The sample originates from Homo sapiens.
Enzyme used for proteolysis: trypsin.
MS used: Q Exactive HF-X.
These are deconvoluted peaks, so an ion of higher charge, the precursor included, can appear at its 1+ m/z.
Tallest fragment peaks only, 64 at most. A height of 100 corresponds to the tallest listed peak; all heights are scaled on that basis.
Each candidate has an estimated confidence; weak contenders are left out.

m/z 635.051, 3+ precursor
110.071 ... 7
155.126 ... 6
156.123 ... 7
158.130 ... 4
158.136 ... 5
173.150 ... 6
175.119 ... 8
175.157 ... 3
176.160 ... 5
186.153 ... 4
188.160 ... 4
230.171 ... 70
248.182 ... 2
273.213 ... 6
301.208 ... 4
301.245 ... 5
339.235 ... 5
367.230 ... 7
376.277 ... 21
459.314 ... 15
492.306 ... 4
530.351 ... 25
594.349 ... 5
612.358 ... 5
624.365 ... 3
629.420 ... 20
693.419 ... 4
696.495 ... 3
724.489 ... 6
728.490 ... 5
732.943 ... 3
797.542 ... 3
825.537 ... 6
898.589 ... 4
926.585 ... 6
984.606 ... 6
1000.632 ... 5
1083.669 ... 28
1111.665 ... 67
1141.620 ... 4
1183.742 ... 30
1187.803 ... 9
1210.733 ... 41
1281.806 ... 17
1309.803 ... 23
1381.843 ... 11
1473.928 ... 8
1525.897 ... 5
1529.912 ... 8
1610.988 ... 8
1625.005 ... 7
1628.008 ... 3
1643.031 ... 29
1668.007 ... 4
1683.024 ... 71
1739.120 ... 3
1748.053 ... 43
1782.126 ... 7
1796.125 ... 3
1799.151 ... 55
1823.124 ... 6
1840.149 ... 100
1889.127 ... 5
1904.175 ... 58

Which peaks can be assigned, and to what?
y1	376.277
y3	594.349
y4	693.419
b1	367.230
b2	724.489
b3	825.537
b4	926.585
b5^2	492.306
b6	1111.665
b7	1210.733
b8	1309.803
y2-CH4SO	459.314
y3-CH4SO	530.351
y4-CH4SO	629.420
y5-CH4SO	728.490
a1	339.235
a2	696.495
a3	797.542
a4	898.589
a6	1083.669
a8	1281.806
H immonium	110.071
tag ion	230.171

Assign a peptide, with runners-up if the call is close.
{"(+229.16)-HK(+229.16)TTGQVVAM(+15.99)K(+229.16)": "99%"}

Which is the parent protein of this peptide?
Cyclin-dependent kinase 1 (CDK1, P06493), residues 23 to 33.